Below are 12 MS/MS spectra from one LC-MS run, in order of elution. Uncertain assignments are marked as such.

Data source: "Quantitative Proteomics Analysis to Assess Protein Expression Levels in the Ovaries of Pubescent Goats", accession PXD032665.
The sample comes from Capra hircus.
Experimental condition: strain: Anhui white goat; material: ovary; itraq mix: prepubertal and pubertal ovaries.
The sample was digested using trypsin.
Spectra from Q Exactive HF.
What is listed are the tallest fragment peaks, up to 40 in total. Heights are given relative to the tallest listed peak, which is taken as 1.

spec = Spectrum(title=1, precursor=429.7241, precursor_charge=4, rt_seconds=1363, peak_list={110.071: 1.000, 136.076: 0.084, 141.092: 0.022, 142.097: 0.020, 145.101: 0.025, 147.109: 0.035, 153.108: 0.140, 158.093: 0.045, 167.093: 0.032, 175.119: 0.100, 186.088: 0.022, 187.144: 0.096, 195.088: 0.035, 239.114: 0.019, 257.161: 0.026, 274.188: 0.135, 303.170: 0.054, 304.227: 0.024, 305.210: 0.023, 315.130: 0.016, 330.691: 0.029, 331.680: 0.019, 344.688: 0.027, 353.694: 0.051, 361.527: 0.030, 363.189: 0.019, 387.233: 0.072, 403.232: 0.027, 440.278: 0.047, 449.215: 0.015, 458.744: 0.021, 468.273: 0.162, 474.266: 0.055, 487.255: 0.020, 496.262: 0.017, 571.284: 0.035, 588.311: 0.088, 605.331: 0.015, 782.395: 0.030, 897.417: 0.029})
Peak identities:
175.119 → y1 +R
274.188 → y2 +V
403.232 → y3 +E
474.266 → y4 +A
588.311 → y5 +N
363.189 → y6++ +H
782.395 → y7 +G
897.417 → y8 +N(deam)
449.215 → y8++
468.273 → b1 +(itraq8)-Y
605.331 → b2 +H
303.170 → b2++
353.694 → b3++ +T
496.262 → b6++ +IN(deam)G
158.093 → y1-NH3
257.161 → y2-NH3
571.284 → y5-NH3
344.688 → b3-H2O++
458.744 → b5-H2O++
487.255 → b6-H2O++
440.278 → a1
167.093 → int. GH-CO
186.088 → int. NA
195.088 → int. GH
239.114 → int. HT
315.130 → int. NAE
110.071 → immonium H
136.076 → immonium Y
Matches: {"(itraq8)-YHTIN(deam)GHNAEVR": "99%"}
Formula: C67[13C]7H114N23[15N]O23
Monoisotopic mass: 1714.8694 Da
Precursor error: -1.2 ppm
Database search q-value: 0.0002
Order taken from the database: none

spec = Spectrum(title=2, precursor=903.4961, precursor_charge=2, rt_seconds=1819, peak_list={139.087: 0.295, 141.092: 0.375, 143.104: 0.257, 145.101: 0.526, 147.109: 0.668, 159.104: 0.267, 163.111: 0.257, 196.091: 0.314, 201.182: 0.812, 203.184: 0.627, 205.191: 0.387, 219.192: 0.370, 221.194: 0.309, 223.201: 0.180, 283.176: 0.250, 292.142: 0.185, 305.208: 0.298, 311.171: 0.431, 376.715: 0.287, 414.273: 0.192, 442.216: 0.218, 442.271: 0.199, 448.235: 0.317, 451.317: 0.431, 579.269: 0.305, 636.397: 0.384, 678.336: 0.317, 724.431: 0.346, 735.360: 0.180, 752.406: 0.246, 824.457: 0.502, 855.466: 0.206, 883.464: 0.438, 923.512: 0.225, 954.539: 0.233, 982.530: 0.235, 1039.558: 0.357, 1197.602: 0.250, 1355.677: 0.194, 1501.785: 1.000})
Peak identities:
451.317 → y1 +K(itraq8)
636.397 → y3 +GQ
824.457 → y5 +GM
883.464 → b5
982.530 → b6 +V
1039.558 → b7 +G
1355.677 → b10 +MGQ
855.466 → a5
954.539 → a6
Matches: {"(itraq8)-YQGVMVGMGQK(itraq8)": "99%"}
Formula: C65[13C]14H132N20[15N]2O21S2
Monoisotopic mass: 1804.9789 Da
Precursor error: -0.7 ppm
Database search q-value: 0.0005
Protein match: Uncharacterized protein (LOC102180084, A0A452EU47)
Order taken from the database: Y1-M5, G9-Q10

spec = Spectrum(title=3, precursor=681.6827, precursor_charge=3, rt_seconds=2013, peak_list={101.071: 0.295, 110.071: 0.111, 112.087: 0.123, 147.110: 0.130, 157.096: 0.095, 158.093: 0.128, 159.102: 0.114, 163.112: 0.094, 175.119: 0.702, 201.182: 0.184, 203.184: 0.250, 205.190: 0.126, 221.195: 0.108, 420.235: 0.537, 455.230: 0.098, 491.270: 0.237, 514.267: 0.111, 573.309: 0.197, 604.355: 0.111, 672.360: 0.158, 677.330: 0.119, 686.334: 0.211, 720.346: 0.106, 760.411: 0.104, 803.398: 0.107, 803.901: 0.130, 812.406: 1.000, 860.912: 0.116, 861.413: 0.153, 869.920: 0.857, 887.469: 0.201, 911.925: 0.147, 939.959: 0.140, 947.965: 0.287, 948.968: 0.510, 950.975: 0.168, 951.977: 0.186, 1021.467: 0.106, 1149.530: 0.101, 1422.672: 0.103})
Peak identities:
175.119 → y1 +R
573.309 → y5
887.469 → y8 +SQV
720.346 → y13++
812.406 → y15++ +AL
420.235 → b1 +(itraq8)-D
491.270 → b2 +A
604.355 → b3 +L
158.093 → y1-NH3
1021.467 → y9-NH3
1149.530 → y10-NH3
1422.672 → y13-NH3
803.398 → y15-H2O++
803.901 → y15-NH3++
760.411 → b5-H2O
101.071 → immonium Q
112.087 → immonium R-NH3
Matches: {"(itraq8)-DALSSVQESQVAQQAR and a sodium ion in place of a proton (+21.982 Da), position not fixed by the fragments": "40%", "none of these": "60%"}

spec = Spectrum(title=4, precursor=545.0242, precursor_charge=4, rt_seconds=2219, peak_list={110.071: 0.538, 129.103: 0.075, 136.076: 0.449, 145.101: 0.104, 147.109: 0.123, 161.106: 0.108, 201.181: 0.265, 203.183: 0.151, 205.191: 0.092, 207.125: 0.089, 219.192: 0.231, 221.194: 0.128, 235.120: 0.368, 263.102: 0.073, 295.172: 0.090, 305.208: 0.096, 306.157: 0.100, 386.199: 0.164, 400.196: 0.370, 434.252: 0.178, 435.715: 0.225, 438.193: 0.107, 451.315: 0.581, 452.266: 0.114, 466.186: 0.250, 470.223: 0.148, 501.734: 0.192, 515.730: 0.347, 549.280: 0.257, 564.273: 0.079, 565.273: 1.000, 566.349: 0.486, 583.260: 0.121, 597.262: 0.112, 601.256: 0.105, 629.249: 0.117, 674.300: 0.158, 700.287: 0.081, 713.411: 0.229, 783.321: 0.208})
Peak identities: none
Matches: no reliable match

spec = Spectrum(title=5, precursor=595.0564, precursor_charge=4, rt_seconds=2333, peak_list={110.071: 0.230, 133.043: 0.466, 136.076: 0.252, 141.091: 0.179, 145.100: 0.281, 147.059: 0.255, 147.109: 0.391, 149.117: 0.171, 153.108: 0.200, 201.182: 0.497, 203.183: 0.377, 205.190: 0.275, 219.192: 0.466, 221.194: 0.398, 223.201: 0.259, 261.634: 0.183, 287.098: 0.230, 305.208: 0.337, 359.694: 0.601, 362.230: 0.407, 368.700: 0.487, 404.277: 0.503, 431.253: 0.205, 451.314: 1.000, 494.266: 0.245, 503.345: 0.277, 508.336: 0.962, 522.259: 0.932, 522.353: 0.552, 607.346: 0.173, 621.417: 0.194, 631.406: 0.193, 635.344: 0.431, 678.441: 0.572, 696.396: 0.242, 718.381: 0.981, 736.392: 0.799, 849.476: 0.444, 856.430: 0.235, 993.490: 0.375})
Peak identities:
451.314 → y1 +K(itraq8)
522.353 → y2 +A
696.396 → y3 +C(pam)
856.430 → y4 +C(cam)
362.230 → b1 +(itraq8)-G
522.259 → b2 +C(cam)
635.344 → b3 +I
736.392 → b4 +T
849.476 → b5 +I
718.381 → b4-H2O
494.266 → a2
607.346 → a3
287.098 → int. GGGD
133.043 → immonium C(cam)
305.208 → cleaved tag
Matches: {"(itraq8)-GC(cam)ITIIGGGDTATC(cam)C(pam)AK(itraq8)": "90%"}
Formula: C84[13C]14H169N27[15N]2O32S3
Monoisotopic mass: 2376.2061 Da
Precursor error: -4.0 ppm
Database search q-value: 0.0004
Order taken from the database: I6-T13

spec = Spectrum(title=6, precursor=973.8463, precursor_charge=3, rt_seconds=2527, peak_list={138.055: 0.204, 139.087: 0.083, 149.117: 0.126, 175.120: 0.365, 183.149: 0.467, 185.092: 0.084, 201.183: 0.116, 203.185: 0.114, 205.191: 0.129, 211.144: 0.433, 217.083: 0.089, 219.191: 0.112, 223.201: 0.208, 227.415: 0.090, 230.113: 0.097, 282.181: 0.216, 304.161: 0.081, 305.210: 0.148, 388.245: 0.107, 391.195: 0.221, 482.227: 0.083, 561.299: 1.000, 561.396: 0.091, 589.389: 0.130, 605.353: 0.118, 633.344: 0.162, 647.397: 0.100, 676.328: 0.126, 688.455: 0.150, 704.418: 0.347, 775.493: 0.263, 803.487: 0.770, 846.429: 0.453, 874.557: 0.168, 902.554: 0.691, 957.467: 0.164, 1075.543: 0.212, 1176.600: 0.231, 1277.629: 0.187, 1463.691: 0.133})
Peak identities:
175.120 → y1 +R
304.161 → y2 +E
391.195 → y3 +S
561.299 → y5 +GL
676.328 → y6 +D
846.429 → y8 +GL
1075.543 → y10 +TQ
1176.600 → y11 +T
1277.629 → y12 +T
1463.691 → y14 +GE
647.397 → b3 +VDK(itraq8)
704.418 → b4 +G
803.487 → b5 +V
902.554 → b6 +V
957.467 → y9-NH3
775.493 → a5
183.149 → int. PL-CO
211.144 → int. PL
217.083 → int. TD
230.113 → int. TQ
282.181 → int. PLA
605.353 → int. DK(itraq8)G
305.210 → cleaved tag
Matches: {"VDK(itraq8)GVVPLAGTDGETTTQGLDGLSER": "99%"}
Formula: C116[13C]7H207N34[15N]O46
Monoisotopic mass: 2918.5140 Da
Precursor error: +1.1 ppm
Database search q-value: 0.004
Protein match: Fructose-bisphosphate aldolase (ALDOC, A0A452DZ70)
Order taken from the database: V1-K3, P7-D12, G13-E14, T17-Q18, G19-L20, G22-L23

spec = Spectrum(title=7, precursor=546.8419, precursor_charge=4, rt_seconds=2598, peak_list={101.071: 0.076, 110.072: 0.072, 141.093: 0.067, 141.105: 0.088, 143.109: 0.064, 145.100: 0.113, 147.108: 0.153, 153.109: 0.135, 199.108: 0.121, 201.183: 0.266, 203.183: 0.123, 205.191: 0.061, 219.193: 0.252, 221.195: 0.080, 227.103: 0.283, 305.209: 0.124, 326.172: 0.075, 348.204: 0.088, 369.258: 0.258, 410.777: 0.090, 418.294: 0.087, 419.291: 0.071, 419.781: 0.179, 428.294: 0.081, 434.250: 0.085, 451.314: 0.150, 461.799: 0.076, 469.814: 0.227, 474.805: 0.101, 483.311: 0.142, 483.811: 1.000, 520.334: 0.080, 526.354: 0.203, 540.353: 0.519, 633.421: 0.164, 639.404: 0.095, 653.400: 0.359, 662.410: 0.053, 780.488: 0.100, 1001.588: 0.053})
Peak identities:
451.314 → y1 +K(itraq8)
520.334 → y2 +S(-h2o)
633.421 → y3 +L
780.488 → y4 +F
369.258 → b1++ +(itraq8)-K(itraq8)
419.781 → b2++ +T
483.811 → b3++ +Q
540.353 → b4++ +I
653.400 → b6++ +PE
410.777 → b2-H2O++
474.805 → b3-H2O++
199.108 → int. PE-CO
227.103 → int. PE
101.071 → immonium Q
305.209 → cleaved tag
Matches: {"(itraq8)-K(itraq8)TQIPEVFLS(-h2o)K(itraq8)": "90%"}
Formula: C81[13C]21H170N23[15N]3O25
Monoisotopic mass: 2183.3446 Da
Precursor error: -2.8 ppm
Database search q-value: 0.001
Protein match: Vitamin D-binding protein (GC, A0A8C2RP84)
Order taken from the database: P5-E6

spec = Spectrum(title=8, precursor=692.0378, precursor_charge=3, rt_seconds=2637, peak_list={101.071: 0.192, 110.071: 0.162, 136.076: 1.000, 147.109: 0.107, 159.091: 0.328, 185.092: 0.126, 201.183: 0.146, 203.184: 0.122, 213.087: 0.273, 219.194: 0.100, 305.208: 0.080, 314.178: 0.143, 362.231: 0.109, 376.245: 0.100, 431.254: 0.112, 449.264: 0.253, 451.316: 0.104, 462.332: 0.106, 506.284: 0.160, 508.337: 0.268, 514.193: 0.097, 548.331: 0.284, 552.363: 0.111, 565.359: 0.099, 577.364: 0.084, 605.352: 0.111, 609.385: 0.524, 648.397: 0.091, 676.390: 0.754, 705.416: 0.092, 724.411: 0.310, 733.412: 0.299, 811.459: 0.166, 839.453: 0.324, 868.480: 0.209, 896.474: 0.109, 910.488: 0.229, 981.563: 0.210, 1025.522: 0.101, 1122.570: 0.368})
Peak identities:
451.316 → y1 +K(itraq8)
552.363 → y2 +T
724.411 → y3 +D(cam)
910.488 → y4 +W
1025.522 → y5 +D
1122.570 → y6 +P
362.231 → b1 +(itraq8)-G
449.264 → b2 +S
548.331 → b3 +V
676.390 → b4 +Q
839.453 → b5 +Y
431.254 → b2-H2O
648.397 → a4
811.459 → a5
185.092 → int. PD-CO
213.087 → int. PD
101.071 → immonium Q
136.076 → immonium Y
159.091 → immonium W
Matches: {"(itraq8)-GSVQYLPDWD(cam)TK(itraq8)": "60%", "none of these": "40%"}

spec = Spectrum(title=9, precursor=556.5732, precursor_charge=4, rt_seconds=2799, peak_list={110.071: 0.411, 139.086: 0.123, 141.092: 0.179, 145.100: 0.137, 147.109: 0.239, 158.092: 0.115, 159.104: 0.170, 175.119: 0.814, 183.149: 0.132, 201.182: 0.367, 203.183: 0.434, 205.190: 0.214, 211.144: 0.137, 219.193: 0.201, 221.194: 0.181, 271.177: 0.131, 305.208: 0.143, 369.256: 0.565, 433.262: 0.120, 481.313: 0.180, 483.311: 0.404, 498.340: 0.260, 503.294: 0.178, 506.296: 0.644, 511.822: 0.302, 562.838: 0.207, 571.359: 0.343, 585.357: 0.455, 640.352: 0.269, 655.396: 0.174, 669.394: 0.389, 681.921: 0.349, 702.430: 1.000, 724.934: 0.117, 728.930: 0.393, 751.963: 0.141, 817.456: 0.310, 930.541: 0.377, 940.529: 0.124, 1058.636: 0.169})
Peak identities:
175.119 → y1 +R
503.294 → y4 +TNL
640.352 → y5 +H
506.296 → b6++
562.838 → b7++ +I
669.394 → b9++ +VN
158.092 → y1-NH3
271.177 → y2-NH3
110.071 → immonium H
Matches: {"(itraq8)-APIRPD(cam)IVNFVHTNLR": "30%", "none of these": "70%"}

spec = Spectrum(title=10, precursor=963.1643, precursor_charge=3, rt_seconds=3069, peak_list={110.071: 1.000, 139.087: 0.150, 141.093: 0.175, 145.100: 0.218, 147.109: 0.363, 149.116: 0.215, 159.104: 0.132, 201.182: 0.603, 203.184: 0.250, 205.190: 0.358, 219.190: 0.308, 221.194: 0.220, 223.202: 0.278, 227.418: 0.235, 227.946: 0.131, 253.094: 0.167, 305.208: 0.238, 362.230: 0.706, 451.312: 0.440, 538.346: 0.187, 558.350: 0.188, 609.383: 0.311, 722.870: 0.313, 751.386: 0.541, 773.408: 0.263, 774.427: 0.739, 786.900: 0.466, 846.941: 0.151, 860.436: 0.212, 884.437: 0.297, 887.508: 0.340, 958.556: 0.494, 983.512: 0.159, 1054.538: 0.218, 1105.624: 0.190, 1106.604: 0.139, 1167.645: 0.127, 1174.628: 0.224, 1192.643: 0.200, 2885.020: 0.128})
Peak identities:
451.312 → y1 +K(itraq8)
538.346 → y2 +S
609.383 → y3 +A
884.437 → y5 +C(cam)D
983.512 → y6 +V
1054.538 → y7 +A
1167.645 → y8 +L
362.230 → b1 +(itraq8)-G
558.350 → b3 +PV
774.427 → b5 +TD
887.508 → b6 +L
958.556 → b7 +A
1105.624 → b8 +F
1192.643 → b9 +S
722.870 → b11++ +HD
751.386 → b12++ +G
786.900 → b13++ +A
860.436 → b14++ +F
1174.628 → b9-H2O
253.094 → int. HD
110.071 → immonium H
Matches: {"(itraq8)-GPVTDLAFSHDGAFLAVC(cam)DASK(itraq8) picked at isotope +1": "99%"}
Formula: C114[13C]14H200N32[15N]2O39S
Monoisotopic mass: 2885.4843 Da
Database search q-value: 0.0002
Order taken from the database: P2-V3, T4-D5, H10-D11, C18-D19

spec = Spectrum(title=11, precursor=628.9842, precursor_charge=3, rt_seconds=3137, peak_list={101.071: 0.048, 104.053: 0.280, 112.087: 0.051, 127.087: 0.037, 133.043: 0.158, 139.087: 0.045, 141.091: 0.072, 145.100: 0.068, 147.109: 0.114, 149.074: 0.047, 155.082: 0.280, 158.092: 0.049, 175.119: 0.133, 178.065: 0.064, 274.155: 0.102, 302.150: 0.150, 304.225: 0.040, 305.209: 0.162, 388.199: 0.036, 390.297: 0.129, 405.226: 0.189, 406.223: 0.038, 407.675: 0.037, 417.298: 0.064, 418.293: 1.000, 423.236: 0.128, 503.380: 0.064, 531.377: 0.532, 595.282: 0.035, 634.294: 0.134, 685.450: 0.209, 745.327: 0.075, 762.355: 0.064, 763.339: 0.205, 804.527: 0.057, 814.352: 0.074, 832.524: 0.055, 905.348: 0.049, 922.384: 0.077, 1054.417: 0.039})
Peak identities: none
Matches: no confident match

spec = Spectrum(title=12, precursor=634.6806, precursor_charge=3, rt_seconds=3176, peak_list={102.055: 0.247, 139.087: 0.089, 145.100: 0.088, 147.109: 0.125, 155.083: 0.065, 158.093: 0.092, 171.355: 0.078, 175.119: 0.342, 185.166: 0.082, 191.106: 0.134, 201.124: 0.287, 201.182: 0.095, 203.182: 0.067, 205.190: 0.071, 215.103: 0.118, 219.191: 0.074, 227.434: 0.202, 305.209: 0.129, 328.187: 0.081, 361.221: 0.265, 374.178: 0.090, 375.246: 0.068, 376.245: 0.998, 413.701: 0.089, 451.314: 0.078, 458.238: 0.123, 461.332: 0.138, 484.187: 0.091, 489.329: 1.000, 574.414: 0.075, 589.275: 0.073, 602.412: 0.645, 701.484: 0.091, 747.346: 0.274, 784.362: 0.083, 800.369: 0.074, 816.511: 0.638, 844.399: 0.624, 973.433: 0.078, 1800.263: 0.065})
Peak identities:
175.119 → y1 +R
361.221 → y3 +SV
458.238 → y4 +D(-h2o)
589.275 → y5 +M
747.346 → y7 +GT
374.178 → y7++
844.399 → y8 +P
973.433 → y9 +E
376.245 → b1 +(itraq8)-A
489.329 → b2 +I
602.412 → b3 +L
701.484 → b4 +V
816.511 → b5 +D
158.093 → y1-NH3
413.701 → y8-H2O++
461.332 → a2
574.414 → a3
155.083 → int. PG
215.103 → int. VD
328.187 → int. LVD
484.187 → int. PGTMD(-h2o)
102.055 → immonium E
305.209 → cleaved tag
Matches: {"(itraq8)-AILVDLEPGTMD(-h2o)SVR": "85%", "none of these": "15%"}
Formula: C76[13C]7H140N21[15N]O26S
Monoisotopic mass: 1901.0235 Da
Precursor error: -1.9 ppm
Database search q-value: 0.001
Order taken from the database: G9-T10, S13-V14